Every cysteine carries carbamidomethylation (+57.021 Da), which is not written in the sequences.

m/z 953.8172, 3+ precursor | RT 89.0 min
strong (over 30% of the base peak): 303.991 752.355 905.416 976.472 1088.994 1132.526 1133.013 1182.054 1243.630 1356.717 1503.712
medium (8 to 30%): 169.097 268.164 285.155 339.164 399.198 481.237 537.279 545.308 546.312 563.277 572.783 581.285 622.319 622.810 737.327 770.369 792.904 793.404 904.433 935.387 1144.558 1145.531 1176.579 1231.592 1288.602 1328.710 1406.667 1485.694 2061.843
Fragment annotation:
737.327: y7
905.416: y9 +PA
1176.579: y12 +GTL
1406.667: y14 +TE
1503.712: y15 +P
752.355: y15++
976.472: b8
1144.558: b10 +PA
572.783: b10++
1243.630: b11 +V
622.319: b11++
1356.717: b12 +L
1288.602: y13-NH3
1485.694: y15-H2O
1328.710: a12
169.097: internal PA
268.164: internal PAV
Proposed sequence: EREYLGDLPAVLPTEGTLPATSN[+0.9840]EASK, probability 80%
Observed mass: 2858.430 Da

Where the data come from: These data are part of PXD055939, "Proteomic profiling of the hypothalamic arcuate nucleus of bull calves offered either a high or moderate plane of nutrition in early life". The sample is from Bos taurus. Experimental condition: material: hypothalamic arcuate nucleus. The protease used was trypsin. Peptides were fragmented with HCD and the spectra were recorded on Q Exactive HF.